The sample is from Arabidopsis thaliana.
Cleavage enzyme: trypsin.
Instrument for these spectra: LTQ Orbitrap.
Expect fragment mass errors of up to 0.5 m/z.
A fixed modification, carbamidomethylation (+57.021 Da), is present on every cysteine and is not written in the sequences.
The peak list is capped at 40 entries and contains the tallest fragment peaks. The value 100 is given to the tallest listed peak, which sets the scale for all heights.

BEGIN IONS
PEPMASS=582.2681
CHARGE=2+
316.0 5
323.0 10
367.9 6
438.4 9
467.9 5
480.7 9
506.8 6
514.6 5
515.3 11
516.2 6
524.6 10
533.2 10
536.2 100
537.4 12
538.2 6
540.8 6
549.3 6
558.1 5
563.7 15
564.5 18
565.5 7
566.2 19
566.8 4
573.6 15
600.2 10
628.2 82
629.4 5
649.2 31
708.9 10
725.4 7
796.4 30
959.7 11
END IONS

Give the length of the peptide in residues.
It has 9 residues.

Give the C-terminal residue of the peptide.
Arginine, R.

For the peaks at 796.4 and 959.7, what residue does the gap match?
They sit 163.3 apart, and that matches tyrosine (Y) (residue mass 163.1).

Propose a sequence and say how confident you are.
GFYFLPS[Phospho]PR
Confidence: 99%

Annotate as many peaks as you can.
- 438.4: y(4)-H3PO4
- 515.3: b(4)
- 533.2: p-H3PO4++
- 536.2: y(4)
- 537.4: y(4) M+1
- 573.6: p-H2O++
- 628.2: b(5)
- 629.4: b(5) M+1
- 649.2: y(5)
- 725.4: b(6)
- 796.4: y(6)
- 959.7: y(7)